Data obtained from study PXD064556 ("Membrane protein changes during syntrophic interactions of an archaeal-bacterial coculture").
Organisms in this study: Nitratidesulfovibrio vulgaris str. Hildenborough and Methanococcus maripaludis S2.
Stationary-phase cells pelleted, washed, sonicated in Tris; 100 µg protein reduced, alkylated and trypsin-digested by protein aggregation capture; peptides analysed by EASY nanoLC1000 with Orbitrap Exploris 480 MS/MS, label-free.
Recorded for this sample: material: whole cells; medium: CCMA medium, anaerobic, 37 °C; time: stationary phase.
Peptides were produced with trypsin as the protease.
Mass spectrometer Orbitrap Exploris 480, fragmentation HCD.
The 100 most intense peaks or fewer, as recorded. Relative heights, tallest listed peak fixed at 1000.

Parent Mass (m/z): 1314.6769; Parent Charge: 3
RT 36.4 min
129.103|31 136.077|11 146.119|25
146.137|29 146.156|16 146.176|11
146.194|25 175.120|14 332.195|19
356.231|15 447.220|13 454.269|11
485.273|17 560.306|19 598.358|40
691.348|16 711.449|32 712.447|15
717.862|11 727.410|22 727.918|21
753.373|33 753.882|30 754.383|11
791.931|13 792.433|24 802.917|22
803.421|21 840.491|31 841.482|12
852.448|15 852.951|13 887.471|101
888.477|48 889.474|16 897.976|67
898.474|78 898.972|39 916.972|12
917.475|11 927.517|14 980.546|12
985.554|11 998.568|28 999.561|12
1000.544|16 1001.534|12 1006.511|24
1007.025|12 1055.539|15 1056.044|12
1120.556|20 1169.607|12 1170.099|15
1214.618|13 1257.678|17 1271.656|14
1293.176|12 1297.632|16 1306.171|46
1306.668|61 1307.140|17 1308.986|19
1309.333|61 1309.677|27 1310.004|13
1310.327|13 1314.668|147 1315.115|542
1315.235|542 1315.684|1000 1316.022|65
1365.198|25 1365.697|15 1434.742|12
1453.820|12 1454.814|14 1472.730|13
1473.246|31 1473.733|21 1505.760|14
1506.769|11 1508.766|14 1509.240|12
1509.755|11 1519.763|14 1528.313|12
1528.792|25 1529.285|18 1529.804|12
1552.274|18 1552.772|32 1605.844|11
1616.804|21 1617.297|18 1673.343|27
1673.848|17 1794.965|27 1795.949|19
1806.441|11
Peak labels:
y3 +NAK: 332.195
y4 +D: 447.220
y5 +L: 560.306
y6 +M: 691.348
y8 +PV: 887.471
y9 +I: 1000.544
y11 +EK: 1257.678
y13 +PV: 1453.820
y13^2+: 727.410
y14^2+ +E: 791.931
y16 +PD: 1794.965
y16^2+: 897.976
y19^2+ +VSE: 1055.539
y21^2+ +VE: 1169.607
y27^2+: 1472.730
b3 +KVQ: 356.231
b4 +E: 485.273
b5 +I: 598.358
b6 +I: 711.449
b7 +E: 840.491
b8 +S: 927.517
b9 +A: 998.568
b11 +SE: 1214.618
b12 +G: 1271.656
b13 +Y: 1434.742
b13^2+: 717.862
b14 +A: 1505.760
b14^2+: 753.373
b15^2+ +V: 802.917
b16^2+ +V: 852.448
b17^2+ +E: 916.972
y1-H2O: 129.103
b9-H2O: 980.546
b28-NH3^2+: 1519.763
precursor-NH3^3+: 1308.986
precursor^3+: 1314.668
internal-PVEK: 454.269
imm. Y: 136.077
b6 M+1: 712.447
y13^2+ M+1: 727.918
y14^2+ M+1: 792.433
b15^2+ M+1: 803.421
b16^2+ M+1: 852.951
y8 M+1: 888.477
y8 M+2: 889.474
y16^2+ M+1: 898.474
y16^2+ M+2: 898.972
b17^2+ M+1: 917.475
y19^2+ M+1: 1056.044
y21^2+ M+1: 1170.099
y13 M+1: 1454.814
b14 M+1: 1506.769
Sequence: KVQEIIESASEGYAVVEVSEPDEPVEKIPVMLDNAK - high
Modified residues: none
Elemental formula: C173H281N41O61S
Calculated monoisotopic mass: 3940.9867 Da
Precursor error: +5.6 ppm
Intensity explained: 30%
Bonds covered: 24 of 35
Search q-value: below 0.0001
Protein: A-type ATP synthase subunit I (atpI, Q6LYF2)
Species: Methanococcus maripaludis
Neutral mass: 3941.009 Da
Stretches of unproven order: K1-Q3, S10-E11, V18-E20, P21-D22, P24-V25, E26-K27, P29-V30, N34-K36